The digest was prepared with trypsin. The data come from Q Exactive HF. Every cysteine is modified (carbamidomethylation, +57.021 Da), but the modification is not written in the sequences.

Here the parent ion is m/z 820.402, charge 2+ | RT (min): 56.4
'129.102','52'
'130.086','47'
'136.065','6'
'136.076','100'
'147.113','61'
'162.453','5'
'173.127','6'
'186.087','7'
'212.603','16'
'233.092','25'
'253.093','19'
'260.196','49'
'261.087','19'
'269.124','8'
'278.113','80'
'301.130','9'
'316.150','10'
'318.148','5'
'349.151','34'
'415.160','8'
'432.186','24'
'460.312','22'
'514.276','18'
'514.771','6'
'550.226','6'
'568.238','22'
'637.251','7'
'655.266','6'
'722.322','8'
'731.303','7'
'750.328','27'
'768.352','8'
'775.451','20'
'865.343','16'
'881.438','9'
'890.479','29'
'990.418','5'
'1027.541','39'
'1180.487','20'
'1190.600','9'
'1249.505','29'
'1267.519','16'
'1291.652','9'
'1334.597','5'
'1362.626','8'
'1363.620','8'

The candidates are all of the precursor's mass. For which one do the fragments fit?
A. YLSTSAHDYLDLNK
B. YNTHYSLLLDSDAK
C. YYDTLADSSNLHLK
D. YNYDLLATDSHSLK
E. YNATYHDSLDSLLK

Answer: E
Series b and y, matched ions: 1 for A, 2 for B, 2 for C, 3 for D and 14 for E.

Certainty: near certain, 99%
Fragment annotation: 129.102 y1-H2O, 130.086 y1-NH3, 136.076 immonium Y, 147.113 y1, 186.087 internal NA, 253.093 internal HD, 260.196 y2, 261.087 b2-NH3, 278.113 b2, 301.130 internal YH, 316.150 internal DSL, 349.151 b3, 432.186 b4-H2O, 460.312 y4, 514.276 y9²⁺, 775.451 y7, 865.343 b7, 890.479 y8, 1027.541 y9, 1180.487 b10, 1190.600 y10, 1249.505 b11-H2O, 1267.519 b11, 1291.652 y11